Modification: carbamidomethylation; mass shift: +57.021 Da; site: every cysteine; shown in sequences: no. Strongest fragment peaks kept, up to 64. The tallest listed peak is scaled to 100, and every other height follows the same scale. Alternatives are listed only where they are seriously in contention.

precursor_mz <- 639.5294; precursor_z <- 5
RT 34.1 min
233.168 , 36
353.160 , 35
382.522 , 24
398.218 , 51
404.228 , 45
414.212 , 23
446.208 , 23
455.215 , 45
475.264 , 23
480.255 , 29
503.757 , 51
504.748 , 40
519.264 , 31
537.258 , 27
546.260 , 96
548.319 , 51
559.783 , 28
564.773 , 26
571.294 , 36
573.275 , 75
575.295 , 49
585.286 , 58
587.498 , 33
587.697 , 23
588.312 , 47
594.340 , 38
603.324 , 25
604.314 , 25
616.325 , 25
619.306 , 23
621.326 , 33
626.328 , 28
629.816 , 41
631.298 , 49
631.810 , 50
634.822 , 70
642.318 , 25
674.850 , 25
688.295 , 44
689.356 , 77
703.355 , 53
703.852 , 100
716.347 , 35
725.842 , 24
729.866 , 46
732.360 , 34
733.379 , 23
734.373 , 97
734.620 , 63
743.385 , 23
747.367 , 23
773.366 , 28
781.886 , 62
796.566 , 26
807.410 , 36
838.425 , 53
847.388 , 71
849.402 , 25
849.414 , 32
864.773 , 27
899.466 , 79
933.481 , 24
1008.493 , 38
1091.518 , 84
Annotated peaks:
- a2, 233.168
- b3, 398.218
- y3, 404.228
- y4, 475.264
- HTIQ internal, 480.255
- b8^2, 503.757
- y9-H2O^2, 537.258
- y9^2, 546.260
- b9^2, 585.286
- y24^5, 587.498
- y24^5 iso1, 587.697
- b5-H2O, 594.340
- y5, 603.324
- b10^2, 634.822
- PFDEQA internal, 688.295
- b11^2, 703.355
- y12-NH3^2, 716.347
- y6, 732.360
- y13-NH3^2, 773.366
- y13^2, 781.886
- y14^2, 838.425
- y7, 847.388
- y9, 1091.518
Plausible peptides:
1) FIHTIQHEYVHILNQTKPFDEQAWAK: 99%
PTMs: none; Molecular formula: C149H217N39O40; Calculated mass: 3192.6145 Da; Share of listed intensity explained: 40%; Bonds covered: 14 of 25; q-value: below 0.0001; Protein match: Substrate import-associated zinc metallohydrolase lipoprotein (BB050_03801, A0AAC9GJR1); Location: 157-182

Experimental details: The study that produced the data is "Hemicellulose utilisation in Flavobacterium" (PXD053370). In terms of species, the sample is from Flavobacterium sp. F52. Sample conditions: strain: DSM2064 (UW101); material: whole cells; medium: minimal A medium with xyloglucan. Protease for the digest: trypsin. Measured on Orbitrap Fusion.